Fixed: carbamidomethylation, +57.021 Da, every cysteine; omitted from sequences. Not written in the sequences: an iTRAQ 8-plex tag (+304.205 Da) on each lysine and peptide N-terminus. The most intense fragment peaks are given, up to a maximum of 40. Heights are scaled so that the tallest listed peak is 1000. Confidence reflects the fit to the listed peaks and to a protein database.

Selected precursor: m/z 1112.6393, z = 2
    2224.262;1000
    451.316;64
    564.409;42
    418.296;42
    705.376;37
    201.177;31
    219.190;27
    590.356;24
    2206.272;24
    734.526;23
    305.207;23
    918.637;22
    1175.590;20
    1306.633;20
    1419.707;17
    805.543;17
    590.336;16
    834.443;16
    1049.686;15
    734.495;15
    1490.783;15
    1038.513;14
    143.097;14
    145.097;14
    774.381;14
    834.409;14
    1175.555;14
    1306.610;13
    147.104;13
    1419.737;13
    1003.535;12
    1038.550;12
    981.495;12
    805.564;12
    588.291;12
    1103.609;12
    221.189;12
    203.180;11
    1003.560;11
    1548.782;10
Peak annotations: 451.316: y1, 564.409: y2, 734.495: y4, 805.543: y5, 918.637: y6, 1049.686: y7, 418.296: b1, 590.336: b3, 705.376: b4, 834.409: b5, 981.495: b6, 1038.513: b7, 1175.555: b8, 588.291: b8^2+, 1306.610: b9, 1419.707: b10, 774.381: b12^2+, 1103.609: p-H2O^2+
Best candidate: LGDDEFGHMLAGILK, 0.99
Modified residues: only the fixed ones
Explained intensity: 22%
Cleavages seen: 13 of 14
Stretches of unproven order: G2-D3

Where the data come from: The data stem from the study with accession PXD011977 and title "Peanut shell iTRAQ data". Source organism: Arachis hypogaea. Sample conditions: run type: fraction series; material: shell; extract: high-pH reversed-phase peptide fraction; itraq channels: mixed treatment conditions. Digestion enzyme: trypsin. The instrument used was TripleTOF 5600.